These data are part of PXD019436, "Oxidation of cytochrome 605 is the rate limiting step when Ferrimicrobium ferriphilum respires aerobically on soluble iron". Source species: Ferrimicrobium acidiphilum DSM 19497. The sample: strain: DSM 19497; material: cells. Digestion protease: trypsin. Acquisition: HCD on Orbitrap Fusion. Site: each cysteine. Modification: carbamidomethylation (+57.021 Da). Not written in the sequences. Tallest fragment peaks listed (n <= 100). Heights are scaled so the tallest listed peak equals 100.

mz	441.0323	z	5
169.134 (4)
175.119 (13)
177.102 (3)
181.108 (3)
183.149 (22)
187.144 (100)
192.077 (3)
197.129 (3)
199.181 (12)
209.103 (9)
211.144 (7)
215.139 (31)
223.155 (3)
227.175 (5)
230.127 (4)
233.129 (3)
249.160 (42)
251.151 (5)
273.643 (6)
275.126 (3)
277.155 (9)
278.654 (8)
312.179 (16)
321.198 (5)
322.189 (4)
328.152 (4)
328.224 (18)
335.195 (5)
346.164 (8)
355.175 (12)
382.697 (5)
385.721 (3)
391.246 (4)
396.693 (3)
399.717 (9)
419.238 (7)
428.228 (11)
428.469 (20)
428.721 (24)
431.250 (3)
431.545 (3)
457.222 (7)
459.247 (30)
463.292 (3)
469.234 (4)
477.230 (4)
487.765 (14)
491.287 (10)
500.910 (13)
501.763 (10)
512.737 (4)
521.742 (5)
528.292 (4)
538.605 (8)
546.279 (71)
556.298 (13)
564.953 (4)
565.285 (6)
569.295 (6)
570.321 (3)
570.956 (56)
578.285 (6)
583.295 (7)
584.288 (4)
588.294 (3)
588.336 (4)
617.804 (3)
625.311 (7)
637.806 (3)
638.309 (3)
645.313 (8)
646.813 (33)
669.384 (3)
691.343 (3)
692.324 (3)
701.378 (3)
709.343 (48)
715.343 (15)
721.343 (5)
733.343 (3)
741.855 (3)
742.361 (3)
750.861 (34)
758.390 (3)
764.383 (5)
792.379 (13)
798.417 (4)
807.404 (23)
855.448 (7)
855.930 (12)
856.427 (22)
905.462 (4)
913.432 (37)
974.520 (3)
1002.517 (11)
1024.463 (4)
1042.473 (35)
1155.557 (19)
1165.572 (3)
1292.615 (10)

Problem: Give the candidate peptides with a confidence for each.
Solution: {"TLIYPIAHHLEGFYSFHR": "very high, 99%"}

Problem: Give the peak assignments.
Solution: 175.119 -> y1 | 181.108 -> AH-28 internal | 183.149 -> PI-28 internal | 187.144 -> a2 | 197.129 -> b2-18 | 199.181 -> LI-28 internal | 209.103 -> AH internal | 211.144 -> PI internal | 215.139 -> b2 | 223.155 -> HL-28 internal | 227.175 -> LI internal | 230.127 -> y3^2 | 249.160 -> IY-28 internal | 251.151 -> HL internal | 273.643 -> y4^2 | 275.126 -> HH internal | 277.155 -> IY internal | 312.179 -> y2 | 322.189 -> IAH internal | 328.224 -> b3 | 346.164 -> AHH internal | 355.175 -> y5^2 | 419.238 -> PIAH internal | 431.545 -> y10^3 | 457.222 -> y7^2 | 459.247 -> y3 | 463.292 -> a4 | 477.230 -> y11^3 | 491.287 -> b4 | 500.910 -> y12^3 | 512.737 -> y8-18^2 | 521.742 -> y8^2 | 538.605 -> y13^3 | 546.279 -> y4 | 556.298 -> PIAHH internal | 570.956 -> y14^3 | 578.285 -> y9^2 | 588.336 -> b5 | 625.311 -> y15^3 | 637.806 -> y10-18^2 | 638.309 -> y10-18^2 isotope | 646.813 -> y10^2 | 669.384 -> PIAHHL internal | 709.343 -> y5 | 715.343 -> y11^2 | 741.855 -> y12-18^2 | 742.361 -> y12-18^2 isotope | 750.861 -> y12^2 | 807.404 -> y13^2 | 855.930 -> y14^2 | 856.427 -> y14^2 isotope | 913.432 -> y7 | 1024.463 -> y8-18 | 1042.473 -> y8 | 1155.557 -> y9 | 1292.615 -> y10